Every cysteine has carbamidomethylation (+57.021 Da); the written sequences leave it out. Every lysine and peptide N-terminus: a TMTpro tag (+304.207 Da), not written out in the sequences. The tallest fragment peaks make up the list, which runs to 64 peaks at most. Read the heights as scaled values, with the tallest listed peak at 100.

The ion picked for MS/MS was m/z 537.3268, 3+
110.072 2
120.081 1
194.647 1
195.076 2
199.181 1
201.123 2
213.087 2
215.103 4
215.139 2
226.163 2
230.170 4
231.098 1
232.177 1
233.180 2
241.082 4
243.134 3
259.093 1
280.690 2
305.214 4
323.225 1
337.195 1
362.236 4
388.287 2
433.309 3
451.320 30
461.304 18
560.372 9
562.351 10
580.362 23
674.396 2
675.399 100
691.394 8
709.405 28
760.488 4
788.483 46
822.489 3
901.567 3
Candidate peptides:
1. GVVDLIEEK, secure
Elemental formula: C60[13C]14H126N12[15N]4O22 | Mass error: +0.1 ppm | Matched intensity: 92% | Backbone bonds with an ion: 8 of 8 | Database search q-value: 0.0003
Assigned peaks:
451.320: y1
226.163: y1^2
580.362: y2
709.405: y3
822.489: y4
362.236: b1
461.304: b2
560.372: b3
675.399: b4
788.483: b5
901.567: b6
562.351: y2-H2O
691.394: y3-H2O
433.309: a2
760.488: a5
215.103: internal VD
215.139: internal IE-CO
231.098: internal EE-CO
241.082: internal EE-H2O
243.134: internal IE
259.093: internal EE
305.214: tag ion

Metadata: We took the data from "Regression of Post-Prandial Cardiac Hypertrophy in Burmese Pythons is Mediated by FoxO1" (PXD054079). The specimen is from Python bivittatus. Sample details: material: heart ventricle tissue; mixed: pooled feeding timepoints (TMT multiplex). The digest was prepared with trypsin. The experiment used Q Exactive HF-X as its mass spectrometer. These are deconvoluted peaks, so an ion of higher charge, the precursor included, can appear at its 1+ m/z.